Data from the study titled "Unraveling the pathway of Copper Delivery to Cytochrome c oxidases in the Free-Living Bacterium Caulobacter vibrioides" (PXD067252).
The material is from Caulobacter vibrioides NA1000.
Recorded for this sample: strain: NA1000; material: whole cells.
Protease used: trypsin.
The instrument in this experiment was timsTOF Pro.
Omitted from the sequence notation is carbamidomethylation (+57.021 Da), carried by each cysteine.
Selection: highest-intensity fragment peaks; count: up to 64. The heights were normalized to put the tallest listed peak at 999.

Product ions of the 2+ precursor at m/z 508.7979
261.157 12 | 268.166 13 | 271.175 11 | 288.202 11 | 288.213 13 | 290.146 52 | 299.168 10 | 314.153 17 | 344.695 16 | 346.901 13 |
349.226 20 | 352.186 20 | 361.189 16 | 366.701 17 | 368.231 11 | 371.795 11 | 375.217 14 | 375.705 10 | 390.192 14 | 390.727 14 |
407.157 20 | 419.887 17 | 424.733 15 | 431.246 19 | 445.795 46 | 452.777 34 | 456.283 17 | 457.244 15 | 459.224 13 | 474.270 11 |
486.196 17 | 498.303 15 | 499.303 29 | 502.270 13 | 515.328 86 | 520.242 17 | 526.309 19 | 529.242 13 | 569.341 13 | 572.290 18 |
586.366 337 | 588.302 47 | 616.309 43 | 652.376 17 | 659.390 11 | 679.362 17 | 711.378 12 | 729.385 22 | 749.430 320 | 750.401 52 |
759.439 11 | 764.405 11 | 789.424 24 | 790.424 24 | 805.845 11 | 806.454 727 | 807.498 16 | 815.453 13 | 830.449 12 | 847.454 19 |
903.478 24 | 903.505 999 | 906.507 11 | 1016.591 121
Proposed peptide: LPGYANLIR, probability 99%
Modified residues: none
Elemental formula: C47H77N13O12
Calculated mass: 1015.5815 Da
Precursor mass error: -0.2 ppm
Cleavages seen: 7 of 8
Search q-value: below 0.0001
Measured neutral mass: 1015.581 Da
Ion assignments: 288.202: y2+ | 515.328: y4+ | 586.366: y5+ | 749.430: y6+ | 375.217: y6++ | 806.454: y7+ | 903.505: y8+ | 268.166: b3+ | 502.270: b5+ | 616.309: b6+ | 729.385: b7+ | 271.175: y2-NH3+ | 498.303: y4-NH3+ | 569.341: y5-NH3+ | 366.701: y6-NH3++ | 789.424: y7-NH3+ | 711.378: b7-H2O+ | 474.270: a5+ | 1016.591: parent+ | 790.424: y7-NH3+ M+1